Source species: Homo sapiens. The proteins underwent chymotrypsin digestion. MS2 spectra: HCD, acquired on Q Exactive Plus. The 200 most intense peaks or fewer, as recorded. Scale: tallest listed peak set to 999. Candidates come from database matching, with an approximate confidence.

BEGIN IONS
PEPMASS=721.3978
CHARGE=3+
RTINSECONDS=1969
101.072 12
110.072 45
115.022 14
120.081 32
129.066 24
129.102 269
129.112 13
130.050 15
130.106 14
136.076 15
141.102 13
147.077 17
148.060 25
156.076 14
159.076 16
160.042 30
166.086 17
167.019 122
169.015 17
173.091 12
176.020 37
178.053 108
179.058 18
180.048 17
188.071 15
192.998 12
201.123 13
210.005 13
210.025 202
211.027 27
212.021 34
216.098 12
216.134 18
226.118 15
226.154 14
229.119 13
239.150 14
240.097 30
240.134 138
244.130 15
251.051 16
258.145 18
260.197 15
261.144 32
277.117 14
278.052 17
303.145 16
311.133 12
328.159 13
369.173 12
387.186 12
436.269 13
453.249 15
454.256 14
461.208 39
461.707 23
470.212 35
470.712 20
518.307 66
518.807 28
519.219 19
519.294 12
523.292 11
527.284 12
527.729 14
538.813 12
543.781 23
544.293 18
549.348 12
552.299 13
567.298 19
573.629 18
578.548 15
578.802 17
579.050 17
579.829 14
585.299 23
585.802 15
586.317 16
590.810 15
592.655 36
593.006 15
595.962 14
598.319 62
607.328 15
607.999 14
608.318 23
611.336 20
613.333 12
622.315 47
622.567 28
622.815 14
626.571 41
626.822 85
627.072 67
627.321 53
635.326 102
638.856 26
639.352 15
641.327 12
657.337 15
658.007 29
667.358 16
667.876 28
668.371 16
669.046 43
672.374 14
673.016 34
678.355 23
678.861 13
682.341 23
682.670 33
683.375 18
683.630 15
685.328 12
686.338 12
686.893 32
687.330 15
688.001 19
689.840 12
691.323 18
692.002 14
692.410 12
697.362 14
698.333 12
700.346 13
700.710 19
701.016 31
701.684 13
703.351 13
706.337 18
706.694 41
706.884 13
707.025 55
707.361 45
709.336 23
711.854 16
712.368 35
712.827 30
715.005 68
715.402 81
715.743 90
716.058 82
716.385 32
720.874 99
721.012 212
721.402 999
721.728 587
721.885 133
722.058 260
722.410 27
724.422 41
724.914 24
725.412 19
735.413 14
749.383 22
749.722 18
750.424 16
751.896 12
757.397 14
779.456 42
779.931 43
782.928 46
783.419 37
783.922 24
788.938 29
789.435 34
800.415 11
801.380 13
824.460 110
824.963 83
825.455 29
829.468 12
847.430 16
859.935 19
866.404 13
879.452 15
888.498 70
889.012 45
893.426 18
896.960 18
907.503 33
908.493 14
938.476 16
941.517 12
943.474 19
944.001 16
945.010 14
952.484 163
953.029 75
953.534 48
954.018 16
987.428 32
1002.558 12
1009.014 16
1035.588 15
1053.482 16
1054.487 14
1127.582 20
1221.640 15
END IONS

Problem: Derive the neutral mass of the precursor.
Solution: 2161.172 Da, calculated as (m/z − 1.00728) × 3.

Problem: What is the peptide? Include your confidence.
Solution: GTVEKAEIIADKQSGKKRGF, 90%

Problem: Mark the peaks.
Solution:
101.072	Q immonium
120.081	F immonium
129.112	R immonium
159.076	b2
166.086	y1
240.134	b3-H2O
258.145	b3
369.173	b4-H2O
387.186	b4
518.307	y9 2+
518.807	y9 2+ isotope
567.298	y10-NH3 2+
586.317	b6
611.336	y11 2+
667.876	y12 2+
683.375	b13-H2O 2+
692.410	y6
697.362	b7-H2O
698.333	b7-NH3
715.402	prec-H2O 3+
715.743	prec-H2O 3+ isotope
721.402	prec 3+
724.422	y13 2+
779.456	y7
779.931	y14-H2O 2+
788.938	y14 2+
789.435	y14 2+ isotope
824.460	y15 2+
824.963	y15 2+ isotope
888.498	y16 2+
907.503	y8
941.517	b9
953.029	y17 2+
953.534	y17 2+ isotope
1002.558	y18 2+
1035.588	y9
1127.582	b11

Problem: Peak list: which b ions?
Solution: b2, b3, b4, b6, b9 and b11.

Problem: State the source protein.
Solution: Heterogeneous nuclear ribonucleoprotein A0 (HNRNPA0, Q13151), residues 122 to 141.

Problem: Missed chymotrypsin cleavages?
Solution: Zero.

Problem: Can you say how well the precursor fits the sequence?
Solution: The m/z should be 721.4024 in theory, so the error is -6.4 ppm.